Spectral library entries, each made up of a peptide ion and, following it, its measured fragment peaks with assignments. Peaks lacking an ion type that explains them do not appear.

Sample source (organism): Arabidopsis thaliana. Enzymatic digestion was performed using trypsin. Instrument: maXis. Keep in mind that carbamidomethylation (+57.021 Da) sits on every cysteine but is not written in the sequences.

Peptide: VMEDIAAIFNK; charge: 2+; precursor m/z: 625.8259
231.114;14 = b2
244.128;21 = y2-17
256.167;13 = internal IAA
261.156;22 = y2
300.153;16 = internal DIA
358.160;14 = internal EDI
371.194;24 = internal DIAA
376.118;16 = internal MED
391.196;16 = y3-17
408.222;100 = y3
521.307;24 = y4
592.345;30 = y5
663.381;73 = y6
891.494;18 = y8
1020.531;39 = y9
Chance of being right: 99%